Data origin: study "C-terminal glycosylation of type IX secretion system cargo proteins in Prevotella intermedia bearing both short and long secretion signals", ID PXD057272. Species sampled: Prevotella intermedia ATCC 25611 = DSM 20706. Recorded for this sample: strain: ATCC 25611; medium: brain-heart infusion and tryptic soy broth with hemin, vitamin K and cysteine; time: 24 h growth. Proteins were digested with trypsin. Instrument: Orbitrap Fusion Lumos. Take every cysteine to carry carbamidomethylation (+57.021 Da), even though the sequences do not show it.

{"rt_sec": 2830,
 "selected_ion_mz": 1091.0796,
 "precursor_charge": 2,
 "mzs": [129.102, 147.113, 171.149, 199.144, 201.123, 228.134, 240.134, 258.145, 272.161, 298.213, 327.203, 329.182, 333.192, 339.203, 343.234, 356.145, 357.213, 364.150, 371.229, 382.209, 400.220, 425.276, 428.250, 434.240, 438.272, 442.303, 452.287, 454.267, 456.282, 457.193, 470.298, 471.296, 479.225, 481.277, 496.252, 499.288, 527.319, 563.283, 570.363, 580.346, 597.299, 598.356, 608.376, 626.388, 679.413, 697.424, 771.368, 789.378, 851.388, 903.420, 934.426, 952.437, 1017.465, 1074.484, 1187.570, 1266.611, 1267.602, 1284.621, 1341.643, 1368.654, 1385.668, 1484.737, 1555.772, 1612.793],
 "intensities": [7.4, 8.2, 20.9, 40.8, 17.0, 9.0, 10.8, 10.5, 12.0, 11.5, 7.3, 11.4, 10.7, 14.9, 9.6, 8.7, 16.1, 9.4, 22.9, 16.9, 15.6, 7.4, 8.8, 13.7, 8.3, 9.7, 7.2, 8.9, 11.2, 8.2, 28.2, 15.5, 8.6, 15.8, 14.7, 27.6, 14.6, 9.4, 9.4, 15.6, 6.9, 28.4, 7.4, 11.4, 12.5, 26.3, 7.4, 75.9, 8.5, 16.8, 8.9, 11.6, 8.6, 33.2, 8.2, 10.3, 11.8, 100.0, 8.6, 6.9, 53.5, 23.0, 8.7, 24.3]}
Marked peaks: {"147.113": "y1", "333.192": "y2", "434.240": "y3", "563.283": "y4", "789.378": "y6", "903.420": "y7", "1017.465": "y8", "1074.484": "y9", "1187.570": "y10", "1284.621": "y11", "1385.668": "y12", "1484.737": "y13", "1555.772": "y14", "1612.793": "y15", "199.144": "b2", "298.213": "b3", "456.282": "b5", "626.388": "b7", "697.424": "b8", "129.102": "y1-H2O", "771.368": "y6-H2O", "1266.611": "y11-H2O", "1267.602": "y11-NH3", "1368.654": "y12-NH3", "438.272": "b5-H2O", "608.376": "b7-H2O", "679.413": "b8-H2O", "171.149": "a2", "201.123": "int. VT", "228.134": "int. GLG", "240.134": "int. VTG-H2O", "258.145": "int. VTG", "272.161": "int. TGL", "329.182": "int. TGLG", "356.145": "int. PEE", "357.213": "int. VVTG", "371.229": "int. VTGL", "382.209": "int. PLGN", "457.193": "int. PEET", "496.252": "int. PLGNN"}
Assignment: VVVTGLGAVTPLGNNPEETWK
Estimated probability: 99%
Alternative assignments: nothing close
Molecular formula: C98H157N25O31
Precursor error: -1.4 ppm
Bonds covered: 17 of 20
Protein: 3-oxoacyl-[acyl-carrier-protein] synthase 2 (fabF, A0A2D3LI89)
Residues: 6-26
Observed mass: 2180.145 Da